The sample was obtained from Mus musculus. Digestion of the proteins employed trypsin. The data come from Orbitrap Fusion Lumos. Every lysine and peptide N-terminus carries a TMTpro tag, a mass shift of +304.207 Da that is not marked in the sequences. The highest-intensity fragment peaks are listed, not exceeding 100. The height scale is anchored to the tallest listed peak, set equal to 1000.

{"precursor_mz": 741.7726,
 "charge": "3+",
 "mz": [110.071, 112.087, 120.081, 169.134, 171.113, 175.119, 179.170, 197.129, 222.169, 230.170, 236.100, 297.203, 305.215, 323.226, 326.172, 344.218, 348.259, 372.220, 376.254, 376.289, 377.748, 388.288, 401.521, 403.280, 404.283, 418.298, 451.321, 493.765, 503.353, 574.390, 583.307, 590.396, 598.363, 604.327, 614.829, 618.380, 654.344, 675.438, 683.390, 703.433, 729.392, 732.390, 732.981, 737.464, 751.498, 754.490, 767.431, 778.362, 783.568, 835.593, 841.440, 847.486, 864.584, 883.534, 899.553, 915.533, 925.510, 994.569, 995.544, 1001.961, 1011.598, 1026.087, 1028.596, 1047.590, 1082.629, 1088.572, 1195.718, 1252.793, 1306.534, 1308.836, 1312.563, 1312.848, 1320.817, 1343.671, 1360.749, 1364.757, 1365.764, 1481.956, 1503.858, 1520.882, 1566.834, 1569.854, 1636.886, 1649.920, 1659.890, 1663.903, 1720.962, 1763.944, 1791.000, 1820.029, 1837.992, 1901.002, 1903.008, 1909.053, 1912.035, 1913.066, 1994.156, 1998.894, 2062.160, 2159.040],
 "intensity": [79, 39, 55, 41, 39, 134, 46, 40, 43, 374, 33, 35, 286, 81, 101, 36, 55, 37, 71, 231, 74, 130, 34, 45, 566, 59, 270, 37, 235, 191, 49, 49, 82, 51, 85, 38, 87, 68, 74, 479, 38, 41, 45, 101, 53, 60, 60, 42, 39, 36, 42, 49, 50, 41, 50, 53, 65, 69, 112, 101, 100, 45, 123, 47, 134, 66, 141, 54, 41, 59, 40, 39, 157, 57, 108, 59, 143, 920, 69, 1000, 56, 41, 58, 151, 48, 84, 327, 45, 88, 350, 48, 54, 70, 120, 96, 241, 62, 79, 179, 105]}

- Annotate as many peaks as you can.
  y1 451.321, y3 754.490, y3^2 377.748, y4 883.534, y5 1011.598, y6 1082.629, y7 1195.718, y7^2 598.363, y10 1520.882, y11 1649.920, y12 1720.962, y13 1820.029, b1 404.283, b2 503.353, b3 574.390, b4 703.433, b6 899.553, b7 1028.596, y2-NH3 590.396, y3-NH3 737.464, y5-NH3 994.569, y10-NH3 1503.858, a1 376.289, a4 675.438, internal PV-CO 169.134, internal VA 171.113, internal PV 197.129, internal EPV 326.172, imm R-NH3 112.087, imm F 120.081, tag ion 305.215

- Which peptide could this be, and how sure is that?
  VVAEPVELAQEFRK
Match probability: 0.99

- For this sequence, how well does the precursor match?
  m/z calculated: 741.7713. Resulting error: +1.8 ppm.

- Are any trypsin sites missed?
  No cut occurred after R13, so the count is 1.